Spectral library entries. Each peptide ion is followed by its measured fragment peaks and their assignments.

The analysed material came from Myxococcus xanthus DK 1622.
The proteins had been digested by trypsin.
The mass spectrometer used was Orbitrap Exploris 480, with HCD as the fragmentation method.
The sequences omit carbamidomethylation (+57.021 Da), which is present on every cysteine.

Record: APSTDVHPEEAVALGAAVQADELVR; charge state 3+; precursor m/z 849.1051
299.169 10 int AVQ
313.184 13
406.714 8 y7-H2O^2
516.309 12 y4
532.238 21 b10^2
532.732 12
567.760 44 b11^2
580.619 8
581.767 18
603.283 17
617.292 77 b12^2
631.342 27 y5
632.331 9
637.290 9
638.808 8
639.308 9
643.801 10 b13-H2O^2
645.806 8
652.809 47 b13^2
672.320 9
672.818 10
673.319 17
681.311 18
688.321 12
690.351 8
700.344 15 b14-H2O^2
702.377 61 y6
703.360 16
708.325 13 b7
709.338 16
716.828 8
722.355 9
723.854 9
724.353 10
729.356 12
737.865 52 b15^2
738.858 12
757.378 9
759.373 8
764.367 13 b16-H2O^2
773.382 33 b16^2
773.872 18
777.375 10
777.872 13
778.378 19
792.901 15
808.889 16 b17^2
813.402 17 y7-NH3
830.438 100 y7
832.412 9
834.420 11
834.902 17
835.419 24
840.422 10
843.433 10 precursor-NH3^3
869.917 13
870.436 29
870.927 30
871.918 10
914.965 13
915.459 20
927.465 18
927.941 8
929.508 76 y8
941.509 15
976.482 13
991.485 8
994.009 22
994.492 18
995.015 33
1000.545 67 y9
1002.531 8
1020.465 13
1033.567 10
1037.500 8
1042.506 12
1042.988 16
1049.996 9
1051.201 14
1058.520 9
1059.011 18
1071.581 37 y10
1072.553 15
1099.534 8
1108.561 11
1128.601 100 y11
1130.579 18
1134.514 23 b11
1135.495 13
1138.569 8
1144.070 12
1162.526 9
1233.577 30 b12
1234.553 18
1241.659 20
1304.617 37 b13
1312.708 12 y13
1345.655 8
1417.696 12 b14
1545.722 8
Match confidence: 99%

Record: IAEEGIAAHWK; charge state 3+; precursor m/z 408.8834
252.098 5
254.150 4
259.092 10 int EE
262.120 2
268.108 2
269.123 3
280.140 20 int AAH
282.146 3 int EGI-H2O
284.197 2
285.135 5
288.170 2
288.206 2
294.182 4
296.153 3 int HW-CO
297.120 9
298.104 5 int EEG-H2O
298.155 4 y5-NH3^2
300.156 4 int EGI
306.667 13 y5^2
312.121 2 int AEE-H2O
314.173 3 b3
315.174 4
316.115 10 int EEG
316.167 5 y2-NH3
324.147 10 int HW
330.130 6 int AEE
333.192 39 y2
344.110 3
353.182 4
363.210 2 y6^2
364.215 3
365.181 13
371.193 4 int EGIA
382.209 2
383.193 19
387.150 11 int AEEG
390.214 38
391.208 10
391.718 9 y7^2
395.185 5 int AHW
401.205 4
411.186 8
413.749 8
422.255 3
438.227 4
443.216 2 b4
447.235 29 y8-H2O^2
450.245 7
456.241 12 y8^2
466.217 9 int AAHW
470.245 27 y3
472.240 10 a5
482.228 7 b5-H2O
499.270 3
500.229 9 b5
502.750 6
503.304 9
505.810 18
511.756 29 y9-H2O^2
520.758 8 y9^2
531.324 10
538.272 3
541.289 34 y4
543.284 3
547.274 3 y10-H2O^2
551.296 2
555.340 2
556.279 23 y10^2
561.275 2
571.274 3
573.284 2
574.337 12
577.291 2
579.288 9
589.313 3
594.321 2
607.312 3
608.325 2
612.227 2
612.325 100 y5
612.457 3
632.400 6
636.325 6
646.351 3
688.378 2
690.321 3
700.366 2
708.328 2
725.412 12 y6
727.420 9
765.379 5
782.430 61 y7
782.614 2
826.490 13
893.469 11 y8-H2O
894.460 5 y8-NH3
911.474 40 y8
913.471 4
938.244 2
1040.526 2 y9
Match confidence: 99%

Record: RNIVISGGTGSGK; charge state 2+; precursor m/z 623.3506
259.829 2
262.154 6
291.168 5 y3
330.182 3 y4-H2O
348.189 4 y4
406.213 2
414.727 13
449.239 2 y5
450.249 3
483.308 2 b4
523.749 3
524.248 4
549.264 3
551.259 3
563.288 7 y7
591.306 100
591.913 3
596.396 7 b5
605.340 8
605.833 4
614.355 17 precursor-H2O^2
614.839 19 precursor-NH3^2
650.322 9 y8
700.384 7
701.364 16
761.344 20
763.406 7 y9
797.468 5 b8
828.462 3
829.448 3
832.385 14
955.538 5 b10
988.500 3
1014.573 3 a11
1039.544 3
1042.575 7 b11
1061.508 3
1099.604 5 b12
1117.606 4
Match confidence: 99%